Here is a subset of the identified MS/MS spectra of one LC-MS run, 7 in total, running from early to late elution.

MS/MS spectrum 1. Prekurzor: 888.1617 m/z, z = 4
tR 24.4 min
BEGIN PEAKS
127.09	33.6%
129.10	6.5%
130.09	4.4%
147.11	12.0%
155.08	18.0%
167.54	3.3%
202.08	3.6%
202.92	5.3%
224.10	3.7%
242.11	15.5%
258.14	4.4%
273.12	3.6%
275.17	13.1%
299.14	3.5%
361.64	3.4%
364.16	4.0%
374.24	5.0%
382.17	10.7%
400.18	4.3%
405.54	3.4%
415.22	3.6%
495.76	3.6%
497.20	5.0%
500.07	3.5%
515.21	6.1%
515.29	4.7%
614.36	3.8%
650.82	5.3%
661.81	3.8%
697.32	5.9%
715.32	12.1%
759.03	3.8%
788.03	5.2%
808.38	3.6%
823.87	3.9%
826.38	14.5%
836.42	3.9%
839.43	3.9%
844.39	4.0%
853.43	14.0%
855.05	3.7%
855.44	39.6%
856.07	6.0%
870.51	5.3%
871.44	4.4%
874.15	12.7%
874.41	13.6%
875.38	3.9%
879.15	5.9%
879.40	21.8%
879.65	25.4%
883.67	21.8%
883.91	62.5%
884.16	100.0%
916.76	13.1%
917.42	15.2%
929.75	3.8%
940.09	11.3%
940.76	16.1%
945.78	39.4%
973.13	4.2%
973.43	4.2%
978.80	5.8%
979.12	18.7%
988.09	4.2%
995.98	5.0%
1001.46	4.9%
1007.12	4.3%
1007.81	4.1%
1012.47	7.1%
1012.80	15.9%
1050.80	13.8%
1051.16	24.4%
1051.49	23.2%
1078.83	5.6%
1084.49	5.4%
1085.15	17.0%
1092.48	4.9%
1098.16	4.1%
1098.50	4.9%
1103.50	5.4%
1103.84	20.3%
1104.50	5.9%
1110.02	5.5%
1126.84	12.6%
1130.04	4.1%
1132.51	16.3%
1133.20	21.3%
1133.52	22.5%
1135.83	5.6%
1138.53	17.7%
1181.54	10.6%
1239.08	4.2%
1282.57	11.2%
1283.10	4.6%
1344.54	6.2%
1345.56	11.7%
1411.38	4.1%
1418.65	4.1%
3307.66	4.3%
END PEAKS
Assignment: GPSGTDTVSGQSNSGNNGNNGKEREDSWKGASVQK
How sure: 90%
Formula: C141H225N49O59; Protein: Trinucleotide repeat-containing gene 6B protein (TNRC6B, Q9UPQ9); Order not shown by the fragments: G1-P2, G10-Q11, S12-N13, G15-D26, S27-S32
Marked peaks:
147.11 y1
275.17 y2
374.24 y3
495.76 y9²⁺
759.03 y21³⁺
1181.54 y22²⁺
788.03 y22³⁺
855.05 y24³⁺
916.76 y26³⁺
945.78 y27³⁺
978.80 y28³⁺
1012.47 y29³⁺
1050.80 y30³⁺
1084.49 y31³⁺
1103.50 y32³⁺
1132.51 y33³⁺
155.08 b2
242.11 b3
299.14 b4
400.18 b5
515.21 b6
715.32 b8
1092.48 b33³⁺
129.10 y1-H2O
130.09 y1-NH3
258.14 y2-NH3
515.29 y5-NH3
224.10 b3-H2O
382.17 b5-H2O
497.20 b6-H2O
697.32 b8-H2O
127.09 a2
883.67 precursor-H2O⁴⁺
883.91 precursor-NH3⁴⁺
273.12 int. SGQ
884.16 precursor-NH3⁴⁺ iso1
1103.84 y32³⁺ iso1

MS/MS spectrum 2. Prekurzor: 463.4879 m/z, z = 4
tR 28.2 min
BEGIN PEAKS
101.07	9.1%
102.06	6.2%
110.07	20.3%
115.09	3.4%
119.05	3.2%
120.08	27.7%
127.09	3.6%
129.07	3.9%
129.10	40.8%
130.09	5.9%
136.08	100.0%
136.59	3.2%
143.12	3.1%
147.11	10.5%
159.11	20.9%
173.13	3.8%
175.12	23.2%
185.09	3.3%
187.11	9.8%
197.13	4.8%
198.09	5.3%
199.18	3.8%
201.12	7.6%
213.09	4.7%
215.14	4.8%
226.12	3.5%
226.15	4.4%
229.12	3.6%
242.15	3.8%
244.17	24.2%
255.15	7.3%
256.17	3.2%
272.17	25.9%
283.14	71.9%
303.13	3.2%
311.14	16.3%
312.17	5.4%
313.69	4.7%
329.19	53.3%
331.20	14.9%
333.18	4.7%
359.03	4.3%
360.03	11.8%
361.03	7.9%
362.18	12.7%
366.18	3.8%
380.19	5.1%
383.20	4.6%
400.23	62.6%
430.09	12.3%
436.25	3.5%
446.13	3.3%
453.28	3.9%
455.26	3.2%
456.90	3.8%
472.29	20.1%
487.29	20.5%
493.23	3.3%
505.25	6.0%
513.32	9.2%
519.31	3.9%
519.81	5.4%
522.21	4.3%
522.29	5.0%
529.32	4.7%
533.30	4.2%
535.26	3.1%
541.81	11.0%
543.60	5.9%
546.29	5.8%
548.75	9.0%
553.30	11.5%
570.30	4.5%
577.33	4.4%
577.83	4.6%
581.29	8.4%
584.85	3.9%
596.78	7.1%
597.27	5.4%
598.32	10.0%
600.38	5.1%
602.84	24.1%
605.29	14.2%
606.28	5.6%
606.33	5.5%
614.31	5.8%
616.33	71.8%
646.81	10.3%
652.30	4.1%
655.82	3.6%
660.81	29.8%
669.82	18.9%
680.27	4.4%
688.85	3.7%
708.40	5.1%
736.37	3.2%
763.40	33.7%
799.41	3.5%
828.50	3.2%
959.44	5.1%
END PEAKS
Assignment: Q[+0.9840]LHC[+57.0215]TGALRDGQLAGPR
How sure: 90%
Lower-ranked matches: QLHC[+57.0215]TGALRDGQ[+0.9840]LAGPR (prob. 10%)
Too few site-determining ions to place the modification firmly.
Formula: C76H127N27O25S; Protein: Prolyl hydroxylase EGLN3 (EGLN3, Q9H6Z9); Order not shown by the fragments: Q1-H3, C4-G6, L8-Q12
Marked peaks for the first candidate:
175.12 y1
272.17 y2
136.59 y2²⁺
329.19 y3
400.23 y4
513.32 y5
541.81 y10²⁺
577.33 y11²⁺
736.37 y14²⁺
380.19 b3
669.82 b12²⁺
255.15 y2-NH3
312.17 y3-NH3
383.20 y4-NH3
533.30 y10-NH3²⁺
362.18 b3-H2O
522.21 b4-H2O
596.78 b11-H2O²⁺
597.27 b11-NH3²⁺
660.81 b12-H2O²⁺
102.06 a1
215.14 a2
226.12 int. AGP
242.15 int. GAL
101.07 immonium Q
110.07 immonium H
577.83 y11²⁺ iso1

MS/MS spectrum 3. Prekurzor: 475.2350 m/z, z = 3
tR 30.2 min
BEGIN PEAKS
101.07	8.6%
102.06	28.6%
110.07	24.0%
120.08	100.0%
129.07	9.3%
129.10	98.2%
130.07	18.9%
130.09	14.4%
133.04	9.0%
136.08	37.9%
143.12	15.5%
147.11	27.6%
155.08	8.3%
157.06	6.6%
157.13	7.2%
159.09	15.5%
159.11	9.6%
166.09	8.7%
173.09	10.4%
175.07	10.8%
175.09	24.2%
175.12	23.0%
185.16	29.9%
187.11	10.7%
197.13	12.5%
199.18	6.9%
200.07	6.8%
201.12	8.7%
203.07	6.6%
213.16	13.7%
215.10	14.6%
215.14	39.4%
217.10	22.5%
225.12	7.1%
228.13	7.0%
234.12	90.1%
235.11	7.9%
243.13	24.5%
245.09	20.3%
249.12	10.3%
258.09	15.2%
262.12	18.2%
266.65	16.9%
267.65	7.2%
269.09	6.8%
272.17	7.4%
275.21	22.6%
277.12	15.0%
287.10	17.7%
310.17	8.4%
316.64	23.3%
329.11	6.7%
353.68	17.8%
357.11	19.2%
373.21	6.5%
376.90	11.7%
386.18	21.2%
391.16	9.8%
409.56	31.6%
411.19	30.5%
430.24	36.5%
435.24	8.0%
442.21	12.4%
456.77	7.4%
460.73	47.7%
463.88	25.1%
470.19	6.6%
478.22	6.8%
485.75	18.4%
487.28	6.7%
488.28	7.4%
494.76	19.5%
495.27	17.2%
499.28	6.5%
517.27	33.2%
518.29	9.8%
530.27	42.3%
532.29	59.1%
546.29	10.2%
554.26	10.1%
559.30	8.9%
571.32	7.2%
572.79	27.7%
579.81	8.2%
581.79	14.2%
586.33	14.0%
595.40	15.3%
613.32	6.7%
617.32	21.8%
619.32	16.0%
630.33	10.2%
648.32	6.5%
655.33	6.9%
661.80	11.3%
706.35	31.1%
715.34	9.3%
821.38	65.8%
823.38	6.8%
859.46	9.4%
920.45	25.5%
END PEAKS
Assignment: NFELVDSSPC[+57.0215]KK
How sure: 99%
Formula: C61H98N16O21S; Protein: Serine/threonine-protein kinase greatwall (MASTL, Q96GX5); Order not shown by the fragments: none
Marked peaks:
147.11 y1
275.21 y2
435.24 y3
532.29 y4
266.65 y4²⁺
619.32 y5
310.17 y5²⁺
706.35 y6
353.68 y6²⁺
821.38 y7
411.19 y7²⁺
920.45 y8
460.73 y8²⁺
517.27 y9²⁺
581.79 y10²⁺
655.33 y11²⁺
262.12 b2
391.16 b3
129.10 y1-H2O
130.09 y1-NH3
572.79 y10-H2O²⁺
245.09 b2-NH3
234.12 a2
386.18 int. PC[+57.0215]K
102.06 immonium E
120.08 immonium F
133.04 immonium C(cam)

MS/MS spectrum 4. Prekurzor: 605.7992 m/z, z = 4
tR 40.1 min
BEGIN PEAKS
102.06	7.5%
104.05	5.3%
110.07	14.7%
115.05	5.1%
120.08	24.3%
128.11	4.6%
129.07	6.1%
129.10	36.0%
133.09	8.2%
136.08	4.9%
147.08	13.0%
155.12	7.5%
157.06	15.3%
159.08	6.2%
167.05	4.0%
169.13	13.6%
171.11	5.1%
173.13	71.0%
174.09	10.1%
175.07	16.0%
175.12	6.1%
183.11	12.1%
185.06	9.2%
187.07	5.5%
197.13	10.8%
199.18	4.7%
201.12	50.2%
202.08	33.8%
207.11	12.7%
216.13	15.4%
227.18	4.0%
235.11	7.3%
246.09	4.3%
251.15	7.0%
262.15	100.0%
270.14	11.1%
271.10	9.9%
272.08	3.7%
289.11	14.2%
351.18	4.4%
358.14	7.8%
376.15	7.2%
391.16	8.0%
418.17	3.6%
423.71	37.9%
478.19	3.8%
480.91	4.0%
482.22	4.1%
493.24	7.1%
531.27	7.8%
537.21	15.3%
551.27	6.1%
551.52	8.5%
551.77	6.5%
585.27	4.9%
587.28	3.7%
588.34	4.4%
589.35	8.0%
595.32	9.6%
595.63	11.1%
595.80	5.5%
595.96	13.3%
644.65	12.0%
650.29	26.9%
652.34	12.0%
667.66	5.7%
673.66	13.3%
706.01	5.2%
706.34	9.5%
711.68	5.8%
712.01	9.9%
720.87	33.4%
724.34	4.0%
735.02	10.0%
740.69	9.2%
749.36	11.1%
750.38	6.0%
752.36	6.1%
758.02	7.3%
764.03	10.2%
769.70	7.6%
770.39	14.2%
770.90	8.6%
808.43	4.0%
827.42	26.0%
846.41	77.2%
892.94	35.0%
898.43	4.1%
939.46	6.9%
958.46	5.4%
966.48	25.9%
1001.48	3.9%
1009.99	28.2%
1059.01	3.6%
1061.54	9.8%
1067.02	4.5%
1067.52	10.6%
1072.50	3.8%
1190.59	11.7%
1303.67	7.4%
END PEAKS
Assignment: ISSNSFMNVHLESKPVIC[+57.0215]DSR
How sure: 99%
Formula: C102H166N30O34S2; Protein: Histone-lysine N-methyltransferase SETD2 (SETD2, Q9BYW2); Order not shown by the fragments: N8-V9, S13-K14, C18-D19
Marked peaks:
175.12 y1
262.15 y2
537.21 y4
650.29 y5
749.36 y6
846.41 y7
423.71 y7²⁺
1061.54 y9
531.27 y9²⁺
1190.59 y10
595.80 y10²⁺
1303.67 y11
652.34 y11²⁺
720.87 y12²⁺
480.91 y12³⁺
827.42 y14²⁺
892.94 y15²⁺
595.63 y15³⁺
966.48 y16²⁺
644.65 y16³⁺
1009.99 y17²⁺
673.66 y17³⁺
1067.02 y18²⁺
711.68 y18³⁺
740.69 y19³⁺
769.70 y20³⁺
201.12 b2
587.28 y10-NH3²⁺
1001.48 y17-NH3²⁺
183.11 b2-H2O
270.14 b3-H2O
173.13 a2
147.08 int. SS-CO
157.06 int. SS-H2O
169.13 int. PV-CO
174.09 int. SN-CO
175.07 int. SS
197.13 int. PV
202.08 int. SN
207.11 int. SF-CO
216.13 int. SK
235.11 int. SF
246.09 int. MN
251.15 int. HL
271.10 int. SSN-H2O
289.11 int. SSN
351.18 int. NVH
376.15 int. SSNS
482.22 int. MNVH
585.27 int. PVIC[+57.0215]D
102.06 immonium E
104.05 immonium M
110.07 immonium H
120.08 immonium F
595.96 y15³⁺ iso1
712.01 y18³⁺ iso1
1067.52 y18²⁺ iso1

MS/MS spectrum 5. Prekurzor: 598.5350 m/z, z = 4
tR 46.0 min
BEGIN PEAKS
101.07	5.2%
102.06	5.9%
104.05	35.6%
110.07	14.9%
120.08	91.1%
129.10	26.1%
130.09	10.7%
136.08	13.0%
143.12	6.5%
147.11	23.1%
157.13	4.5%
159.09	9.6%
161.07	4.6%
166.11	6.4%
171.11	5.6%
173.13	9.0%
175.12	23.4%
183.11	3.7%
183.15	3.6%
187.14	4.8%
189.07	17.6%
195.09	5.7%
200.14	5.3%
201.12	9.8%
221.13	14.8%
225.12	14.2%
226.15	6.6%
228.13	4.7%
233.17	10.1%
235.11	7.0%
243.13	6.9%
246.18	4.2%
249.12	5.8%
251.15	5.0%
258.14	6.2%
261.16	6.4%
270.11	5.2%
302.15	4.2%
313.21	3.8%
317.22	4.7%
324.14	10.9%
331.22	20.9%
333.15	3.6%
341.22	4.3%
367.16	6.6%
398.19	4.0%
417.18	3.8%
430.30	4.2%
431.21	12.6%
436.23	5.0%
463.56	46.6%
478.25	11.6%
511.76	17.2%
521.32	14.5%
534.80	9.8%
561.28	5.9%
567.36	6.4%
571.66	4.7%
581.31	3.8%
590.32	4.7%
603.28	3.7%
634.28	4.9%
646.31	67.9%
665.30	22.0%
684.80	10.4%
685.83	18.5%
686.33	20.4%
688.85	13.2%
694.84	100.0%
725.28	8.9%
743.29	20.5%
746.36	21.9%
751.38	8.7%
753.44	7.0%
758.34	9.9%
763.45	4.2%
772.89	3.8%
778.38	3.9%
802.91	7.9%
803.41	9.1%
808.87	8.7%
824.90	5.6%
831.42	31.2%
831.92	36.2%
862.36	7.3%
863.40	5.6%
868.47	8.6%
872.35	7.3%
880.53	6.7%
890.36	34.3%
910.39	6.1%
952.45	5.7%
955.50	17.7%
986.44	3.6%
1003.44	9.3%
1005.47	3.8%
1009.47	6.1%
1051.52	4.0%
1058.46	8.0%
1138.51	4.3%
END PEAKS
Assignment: WHTC[+57.0215]SAFLPPGDFLVC[+57.0215]GDRR
How sure: 90%
Formula: C106H155N31O29S2; Protein: tRNA (34-2'-O)-methyltransferase regulator WDR6 (WDR6, Q9NNW5); Order not shown by the fragments: W1-H2, T3-A6, P10-D12, F13-D18
Marked peaks:
175.12 y1
331.22 y2
166.11 y2²⁺
511.76 y8²⁺
646.31 y11²⁺
431.21 y11³⁺
694.84 y12²⁺
463.56 y12³⁺
324.14 b2
743.29 b6
890.36 b7
1003.44 b8
313.21 y2-H2O
243.13 y4-H2O²⁺
685.83 y12-H2O²⁺
686.33 y12-NH3²⁺
725.28 b6-H2O
872.35 b7-H2O
862.36 a7
233.17 int. FL-CO
261.16 int. FL
270.11 int. PGD
417.18 int. PGDF
110.07 immonium H
120.08 immonium F
159.09 immonium W

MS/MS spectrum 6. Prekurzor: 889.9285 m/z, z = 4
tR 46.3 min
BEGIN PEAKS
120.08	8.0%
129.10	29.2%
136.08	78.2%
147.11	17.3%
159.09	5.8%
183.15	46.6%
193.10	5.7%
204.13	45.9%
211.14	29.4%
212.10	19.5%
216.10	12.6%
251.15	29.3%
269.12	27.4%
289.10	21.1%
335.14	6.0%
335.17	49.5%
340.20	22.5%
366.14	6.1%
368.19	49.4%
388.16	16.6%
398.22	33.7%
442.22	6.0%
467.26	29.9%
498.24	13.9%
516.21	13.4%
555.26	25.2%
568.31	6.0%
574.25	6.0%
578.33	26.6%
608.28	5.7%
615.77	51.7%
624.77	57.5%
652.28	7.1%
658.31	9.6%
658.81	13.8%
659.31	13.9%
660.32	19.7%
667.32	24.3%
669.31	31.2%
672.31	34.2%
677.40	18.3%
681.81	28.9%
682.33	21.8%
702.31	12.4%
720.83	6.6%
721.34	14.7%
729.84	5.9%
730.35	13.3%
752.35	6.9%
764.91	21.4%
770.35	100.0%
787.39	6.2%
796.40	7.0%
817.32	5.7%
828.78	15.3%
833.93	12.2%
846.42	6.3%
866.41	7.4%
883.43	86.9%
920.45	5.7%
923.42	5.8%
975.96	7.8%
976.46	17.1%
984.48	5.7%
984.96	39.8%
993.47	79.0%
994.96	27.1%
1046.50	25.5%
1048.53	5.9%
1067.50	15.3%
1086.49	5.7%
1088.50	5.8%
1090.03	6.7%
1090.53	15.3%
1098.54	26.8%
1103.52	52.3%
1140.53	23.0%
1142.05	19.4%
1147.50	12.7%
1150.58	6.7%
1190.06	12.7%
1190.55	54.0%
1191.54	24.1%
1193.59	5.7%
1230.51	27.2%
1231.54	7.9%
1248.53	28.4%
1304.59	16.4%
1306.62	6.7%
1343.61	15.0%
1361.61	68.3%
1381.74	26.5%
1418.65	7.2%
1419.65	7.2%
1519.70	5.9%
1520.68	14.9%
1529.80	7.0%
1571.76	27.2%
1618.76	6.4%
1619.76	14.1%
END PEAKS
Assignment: SGENQSVDKSDTIPIPNGVVTNNSGYITNGYMGK
How sure: 99%
Formula: C150H238N42O56S; Protein: FMR1-interacting protein NUFIP2 (NUFIP2, Q7Z417); Order not shown by the fragments: S1-Q5, S6-V7, S10-D11, P16-G18
Marked peaks:
147.11 y1
204.13 y2
335.17 y3
498.24 y4
555.26 y5
669.31 y6
770.35 y7
883.43 y8
442.22 y8²⁺
1046.50 y9
1103.52 y10
1190.55 y11
1304.59 y12
1418.65 y13
1519.70 y14
1618.76 y15
993.47 y19²⁺
1098.54 y21²⁺
1306.62 y25²⁺
516.21 b5
702.31 b7
817.32 b8
1147.50 b11
574.25 b11²⁺
1248.53 b12
624.77 b12²⁺
1361.61 b13
729.84 b14²⁺
1571.76 b15
920.45 b18²⁺
129.10 y1-H2O
652.28 y6-NH3
752.35 y7-H2O
866.41 y8-NH3
1086.49 y10-NH3
984.48 y19-H2O²⁺
984.96 y19-NH3²⁺
1090.03 y21-NH3²⁺
1230.51 b12-H2O
615.77 b12-H2O²⁺
1343.61 b13-H2O
672.31 b13-H2O²⁺
720.83 b14-H2O²⁺
183.15 int. IP-CO
211.14 int. IP
212.10 int. PN
216.10 int. QS
269.12 int. PNG
335.14 int. NGY
368.19 int. PNGV
467.26 int. PNGVV
568.31 int. PNGVVT
578.33 int. PIPNGV
136.08 immonium Y
1090.53 y21-NH3²⁺ iso1
1419.65 y13 iso1

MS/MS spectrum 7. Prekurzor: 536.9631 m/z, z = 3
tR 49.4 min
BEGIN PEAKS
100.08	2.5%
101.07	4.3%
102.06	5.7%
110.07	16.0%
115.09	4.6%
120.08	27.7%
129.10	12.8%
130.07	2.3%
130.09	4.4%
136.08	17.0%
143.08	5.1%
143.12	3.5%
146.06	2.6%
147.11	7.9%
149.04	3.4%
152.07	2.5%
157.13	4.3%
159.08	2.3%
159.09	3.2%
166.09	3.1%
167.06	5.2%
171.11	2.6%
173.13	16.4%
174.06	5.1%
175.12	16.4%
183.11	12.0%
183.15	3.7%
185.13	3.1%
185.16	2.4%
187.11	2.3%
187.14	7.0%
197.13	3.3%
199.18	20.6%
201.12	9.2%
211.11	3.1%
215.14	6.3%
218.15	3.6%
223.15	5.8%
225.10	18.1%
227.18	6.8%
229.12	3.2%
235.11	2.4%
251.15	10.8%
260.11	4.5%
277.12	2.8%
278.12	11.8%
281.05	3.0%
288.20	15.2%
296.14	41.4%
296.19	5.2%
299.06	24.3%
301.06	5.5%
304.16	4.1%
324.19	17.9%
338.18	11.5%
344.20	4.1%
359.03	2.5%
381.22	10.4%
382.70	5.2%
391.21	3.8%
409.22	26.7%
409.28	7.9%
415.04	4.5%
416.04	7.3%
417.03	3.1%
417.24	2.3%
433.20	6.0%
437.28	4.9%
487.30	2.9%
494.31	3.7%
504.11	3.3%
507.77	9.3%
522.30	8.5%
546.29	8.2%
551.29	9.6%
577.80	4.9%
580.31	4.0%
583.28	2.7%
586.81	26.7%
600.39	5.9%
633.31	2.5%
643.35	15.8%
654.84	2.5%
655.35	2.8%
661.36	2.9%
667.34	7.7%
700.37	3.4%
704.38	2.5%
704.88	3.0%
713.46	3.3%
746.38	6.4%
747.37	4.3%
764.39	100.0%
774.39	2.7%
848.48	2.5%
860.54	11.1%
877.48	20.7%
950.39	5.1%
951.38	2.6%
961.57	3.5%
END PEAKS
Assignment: [-17.0265]-QVLIASHLPSYELR
How sure: 99%
Formula: C74H117N19O21; Protein: Acetyl-CoA carboxylase 1 (ACACA, Q13085); Order not shown by the fragments: Q1-V2
Marked peaks:
175.12 y1
288.20 y2
417.24 y3
580.31 y4
667.34 y5
764.39 y6
382.70 y6²⁺
877.48 y7
507.77 y8²⁺
551.29 y9²⁺
586.81 y10²⁺
643.35 y11²⁺
211.11 b2
324.19 b3
437.28 b4
746.38 y6-H2O
747.37 y6-NH3
577.80 y10-H2O²⁺
183.11 a2
409.28 a4
278.12 int. ASH-H2O
296.14 int. ASH
338.18 int. SHL
409.22 int. IASH
101.07 immonium Q
102.06 immonium E
110.07 immonium H
136.08 immonium Y
Probably mixed in: ITFLLQAIR (2+, m/z 537.84): b2 215.14, y4 487.30, y5 600.39, y6 713.46, y7 860.54

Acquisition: This one is from Homo sapiens. Sample details: strain: HEK293T; medium: DMEM with 10% fetal calf serum and 2 mM glutamine; method: Q Exactive, HCD, label-free. The digesting enzyme was trypsin. Fragmentation was carried out by HCD.